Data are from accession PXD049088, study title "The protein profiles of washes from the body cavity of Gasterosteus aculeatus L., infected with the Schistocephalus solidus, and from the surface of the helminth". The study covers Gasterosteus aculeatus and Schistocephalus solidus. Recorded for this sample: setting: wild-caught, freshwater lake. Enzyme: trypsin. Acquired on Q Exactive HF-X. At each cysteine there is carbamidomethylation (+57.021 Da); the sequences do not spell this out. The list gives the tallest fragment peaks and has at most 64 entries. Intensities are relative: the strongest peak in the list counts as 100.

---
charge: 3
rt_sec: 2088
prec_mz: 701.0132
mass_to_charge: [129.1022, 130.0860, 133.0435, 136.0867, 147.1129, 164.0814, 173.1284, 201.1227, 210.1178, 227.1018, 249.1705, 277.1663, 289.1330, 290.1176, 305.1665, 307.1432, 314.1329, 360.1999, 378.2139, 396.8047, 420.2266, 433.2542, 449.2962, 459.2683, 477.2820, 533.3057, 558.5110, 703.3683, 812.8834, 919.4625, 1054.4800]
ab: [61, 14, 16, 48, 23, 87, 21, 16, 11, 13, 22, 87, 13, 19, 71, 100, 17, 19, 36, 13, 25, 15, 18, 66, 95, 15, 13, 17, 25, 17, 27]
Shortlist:
  (+26.02)-HLTVPESEKDNYELLCK: 90%
Modifications: an acetaldehyde adduct on the N-terminus
Monoisotopic mass: 2100.0198 Da
Explained intensity: 86%
Residues the ladder does not order: P5-E6, S7-E8, D10-E13
Ions assigned: y1 at 147.11, y2 at 307.14, y3 at 420.23, y4 at 533.31, y8 at 1054.48, y13²⁺ at 812.88, b1 at 164.08, b2 at 277.17, b3 at 378.21, b4 at 477.28, b6 at 703.37, b8 at 919.46, y1-H2O at 129.10, y1-NH3 at 130.09, y2-H2O at 289.13, y2-NH3 at 290.12, b3-H2O at 360.20, b4-H2O at 459.27, a1 at 136.09, a2 at 249.17, int(TV-CO) at 173.13, int(TV) at 201.12, int(PE) at 227.10, int(PES) at 314.13, Imm-C(cam) at 133.04